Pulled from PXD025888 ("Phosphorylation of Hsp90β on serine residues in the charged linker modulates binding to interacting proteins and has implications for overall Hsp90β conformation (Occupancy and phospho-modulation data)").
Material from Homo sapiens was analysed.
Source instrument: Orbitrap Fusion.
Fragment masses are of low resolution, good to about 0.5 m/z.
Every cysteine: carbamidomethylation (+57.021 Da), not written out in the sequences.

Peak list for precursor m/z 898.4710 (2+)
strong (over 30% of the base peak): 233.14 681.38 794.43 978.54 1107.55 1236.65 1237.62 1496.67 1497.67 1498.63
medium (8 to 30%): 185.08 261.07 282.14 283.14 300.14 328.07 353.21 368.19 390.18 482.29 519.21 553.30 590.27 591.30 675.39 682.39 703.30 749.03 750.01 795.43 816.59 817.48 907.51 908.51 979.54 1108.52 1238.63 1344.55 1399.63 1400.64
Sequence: YK(+8.01)PYEEALLQAEAPR(+10.01) (99%)
Elemental formula: C69[13C]12H124N14[15N]6O25 | Theoretical neutral mass: 1794.9271 Da | Precursor error: +0.2 ppm | Observed mass: 1794.927 Da | Order taken from the database: Y1-K2, A13-P14
Labelled peaks:
y1 185.08
y2 or b2-H2O 282.14
b2 300.14
y3 353.21
y4 482.29
y5 553.30
y6 681.38
y6 13C 682.39
y13++ or b13-H2O++ 749.03
y7 794.43
y7 13C 795.43
y8 907.51
y8 13C 908.51
y9 978.54
y9 13C 979.54
y10 1107.55
y10 13C 1108.52
y11 1236.65
y11 13C 1237.62
y12 1399.63
y12 13C 1400.64
y13 1496.67